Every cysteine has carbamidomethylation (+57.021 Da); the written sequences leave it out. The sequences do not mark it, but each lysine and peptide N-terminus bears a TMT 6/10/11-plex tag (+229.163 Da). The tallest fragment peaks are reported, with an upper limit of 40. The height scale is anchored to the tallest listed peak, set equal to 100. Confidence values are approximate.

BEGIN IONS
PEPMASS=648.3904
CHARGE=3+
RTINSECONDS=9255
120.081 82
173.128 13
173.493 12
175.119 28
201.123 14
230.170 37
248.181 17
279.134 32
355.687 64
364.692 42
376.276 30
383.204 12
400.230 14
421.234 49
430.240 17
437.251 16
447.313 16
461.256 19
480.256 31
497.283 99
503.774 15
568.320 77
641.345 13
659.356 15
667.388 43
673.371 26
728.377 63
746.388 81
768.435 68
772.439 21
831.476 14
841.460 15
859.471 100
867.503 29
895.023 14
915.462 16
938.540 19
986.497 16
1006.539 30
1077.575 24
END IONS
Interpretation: LKEVLLQVEEER 60%
Matched peaks: {"175.119": "y1", "230.170": "cleaved tag"}
Apparently also in the isolation window: SSGPTSLFAVTVAPPGAR [z=3] - y4 400.230, b3 461.256, y5 497.283, y6 568.320, b5 659.356, y7 667.388, b6 746.388, y8 768.435, b7 859.471, y9 867.503, y10 938.540, b8 1006.539, b9 1077.575

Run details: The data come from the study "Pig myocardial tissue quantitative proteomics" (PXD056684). Organism(s): Sus scrofa domesticus. Experimental condition: strain: Large White; material: myocardial tissue. Enzymatic digestion was performed using trypsin. Data were collected with HCD fragmentation on Orbitrap Fusion.